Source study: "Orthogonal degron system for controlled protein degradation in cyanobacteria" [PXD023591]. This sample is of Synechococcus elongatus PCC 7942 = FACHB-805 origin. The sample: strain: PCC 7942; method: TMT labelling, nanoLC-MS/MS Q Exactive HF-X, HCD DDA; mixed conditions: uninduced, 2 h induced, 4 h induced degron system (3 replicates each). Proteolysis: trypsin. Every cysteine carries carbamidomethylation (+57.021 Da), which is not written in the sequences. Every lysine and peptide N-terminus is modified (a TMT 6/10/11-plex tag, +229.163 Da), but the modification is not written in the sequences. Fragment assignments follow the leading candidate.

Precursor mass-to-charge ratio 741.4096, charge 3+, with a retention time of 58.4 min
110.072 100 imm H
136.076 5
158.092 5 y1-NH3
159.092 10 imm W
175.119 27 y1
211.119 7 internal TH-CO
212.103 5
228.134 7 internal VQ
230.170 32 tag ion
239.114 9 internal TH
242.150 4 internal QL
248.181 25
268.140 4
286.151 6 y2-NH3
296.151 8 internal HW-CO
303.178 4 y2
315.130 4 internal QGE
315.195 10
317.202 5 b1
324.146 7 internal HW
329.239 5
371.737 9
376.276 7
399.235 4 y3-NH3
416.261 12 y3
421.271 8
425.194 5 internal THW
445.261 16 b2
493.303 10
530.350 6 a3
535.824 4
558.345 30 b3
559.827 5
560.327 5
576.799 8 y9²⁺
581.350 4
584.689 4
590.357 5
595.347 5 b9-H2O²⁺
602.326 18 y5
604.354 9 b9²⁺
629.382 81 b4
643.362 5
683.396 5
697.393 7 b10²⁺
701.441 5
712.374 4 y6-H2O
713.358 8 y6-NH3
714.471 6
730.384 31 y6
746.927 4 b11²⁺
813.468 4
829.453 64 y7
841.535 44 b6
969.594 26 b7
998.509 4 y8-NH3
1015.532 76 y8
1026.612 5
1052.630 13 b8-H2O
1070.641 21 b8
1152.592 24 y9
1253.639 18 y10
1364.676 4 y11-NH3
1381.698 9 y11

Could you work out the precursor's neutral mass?
By the relation M = (m/z − 1.00728) × 3, M is 2221.207 Da.

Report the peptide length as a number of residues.
Residues: 17.

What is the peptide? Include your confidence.
SQLALVQTHWVQGELQR [firm]

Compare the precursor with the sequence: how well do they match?
Theoretical m/z 741.4130; mass error -4.5 ppm.